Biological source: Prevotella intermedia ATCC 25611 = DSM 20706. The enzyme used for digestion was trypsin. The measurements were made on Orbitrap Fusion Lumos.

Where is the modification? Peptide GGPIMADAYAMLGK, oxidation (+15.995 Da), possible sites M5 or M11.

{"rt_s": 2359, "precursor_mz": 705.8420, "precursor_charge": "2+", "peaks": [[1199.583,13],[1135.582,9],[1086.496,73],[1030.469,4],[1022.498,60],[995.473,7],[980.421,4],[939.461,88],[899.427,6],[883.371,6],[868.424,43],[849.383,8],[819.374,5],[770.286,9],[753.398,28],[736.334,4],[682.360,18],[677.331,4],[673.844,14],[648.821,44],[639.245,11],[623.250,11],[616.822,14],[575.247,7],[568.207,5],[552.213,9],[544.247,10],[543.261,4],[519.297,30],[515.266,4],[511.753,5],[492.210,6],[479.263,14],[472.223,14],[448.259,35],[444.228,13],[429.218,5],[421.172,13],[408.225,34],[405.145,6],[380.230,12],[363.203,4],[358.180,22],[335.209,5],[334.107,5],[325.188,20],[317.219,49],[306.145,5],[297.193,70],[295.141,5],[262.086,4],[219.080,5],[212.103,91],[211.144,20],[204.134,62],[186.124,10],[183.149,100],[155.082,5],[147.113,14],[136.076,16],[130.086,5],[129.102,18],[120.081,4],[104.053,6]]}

The modification is placed on M5, which gives GGPIM(ox)ADAYAMLGK. M5 accounts for y4 at 448.259, y8 at 868.424 and y9 at 939.461, which M11 cannot do.

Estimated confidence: confident, 99%
Assignments: y1 = 147.113 | y2 = 204.134 | y3 = 317.219 | y4 = 448.259 | y5 = 519.297 | y6 = 682.360 | y7 = 753.398 | y8 = 868.424 | y9 = 939.461 | y10 = 1086.496 | y11 = 1199.583 | y12++ = 648.821 | y13++ = 677.331 | b3 = 212.103 | b4 = 325.188 | b5 = 472.223 | b6 = 543.261 | y1-H2O = 129.102 | y1-NH3 = 130.086 | y2-H2O = 186.124 | y10-CH4SO = 1022.498 | y11-CH4SO = 1135.582 | y12-CH4SO++ = 616.822 | b5-CH4SO = 408.225 | b6-CH4SO = 479.263 | b10-CH4SO = 899.427 | b11-CH4SO = 1030.469 | a4 = 297.193 | a5 = 444.228 | a6 = 515.266 | p-CH4SO++ = 673.844 | internal-GP = 155.082 | internal-PI-CO = 183.149 | internal-PI = 211.144 | internal-M(ox)A = 219.080 | internal-AYA = 306.145 | internal-M(ox)AD = 334.107 | internal-PIM(ox) = 358.180 | internal-M(ox)ADA = 405.145 | internal-ADAY = 421.172 | internal-PIM(ox)A = 429.218 | internal-PIM(ox)AD = 544.247 | imm. M = 104.053 | imm. Y = 136.076